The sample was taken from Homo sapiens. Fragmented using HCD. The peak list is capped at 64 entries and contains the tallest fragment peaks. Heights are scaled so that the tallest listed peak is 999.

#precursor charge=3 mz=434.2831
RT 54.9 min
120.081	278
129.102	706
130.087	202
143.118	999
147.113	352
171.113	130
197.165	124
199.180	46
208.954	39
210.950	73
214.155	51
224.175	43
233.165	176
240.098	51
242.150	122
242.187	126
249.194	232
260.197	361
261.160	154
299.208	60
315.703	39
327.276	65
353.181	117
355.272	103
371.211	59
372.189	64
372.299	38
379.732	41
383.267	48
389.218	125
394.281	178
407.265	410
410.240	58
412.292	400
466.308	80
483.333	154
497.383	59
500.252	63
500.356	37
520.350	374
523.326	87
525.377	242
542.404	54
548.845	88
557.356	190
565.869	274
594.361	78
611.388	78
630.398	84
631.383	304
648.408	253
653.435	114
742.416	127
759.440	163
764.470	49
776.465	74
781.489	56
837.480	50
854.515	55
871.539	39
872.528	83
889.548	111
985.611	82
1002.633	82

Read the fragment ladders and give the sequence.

With m/z 434.2831 and charge 3+, the precursor has a neutral mass of 1299.827 Da.

From the C-terminus, the y series, with water plus one proton (19.018) as its origin:
y1 147.113: +128.095 = K
y2 260.197: +113.084 = L/I
y3 407.265: +147.068 = F
y4 520.350: +113.085 = L/I
y5 648.408: +128.058 = Q
y6 776.465: +128.057 = Q
y7 889.548: +113.083 = L/I
y8 1002.633: +113.085 = L/I
Whole peptide (MH+) minus the last y ion: 298.20 = a gap of unknown composition

b fragments, read from the N-terminus, starting with one proton (1.007):
b? 171.113: +170.106 = a gap that may be A + V, or G + L/I (this step gives no order)
b? 299.208: +128.095 = K
b? 412.292: +113.084 = L/I
b? 525.377: +113.085 = L/I
b? 653.435: +128.058 = Q
b? 781.489: +128.054 = Q

These singly charged ions give only part of the sequence: <170.106>KLLQQLFLK. Each L may be isoleucine.

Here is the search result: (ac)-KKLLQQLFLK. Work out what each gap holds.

170.106 = (ac)-K (calculated 170.106)
Peptide mass: 1299.828 Da (calculated).

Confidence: firm, 99%
Explained peaks:
* 120.08 = imm F
* 129.10 = y1-H2O
* 130.09 = y1-NH3
* 143.12 = a1
* 147.11 = y1
* 171.11 = b1
* 214.16 = internal LQ-CO
* 233.17 = internal LF-CO
* 242.15 = internal LQ
* 242.19 = y2-H2O
* 260.20 = y2
* 261.16 = internal LF
* 299.21 = b2
* 355.27 = internal KLL
* 389.22 = internal QLF
* 394.28 = b3-H2O
* 407.27 = y3
* 412.29 = b3
* 483.33 = internal KLLQ
* 497.38 = a4
* 520.35 = y4
* 525.38 = b4
* 557.36 = y9-NH3^2
* 565.87 = y9^2
* 631.38 = y5-NH3
* 648.41 = y5
* 653.44 = b5
* 759.44 = y6-NH3
* 764.47 = b6-NH3
* 776.47 = y6
* 781.49 = b6
* 872.53 = y7-NH3
* 889.55 = y7
* 985.61 = y8-NH3
* 1002.63 = y8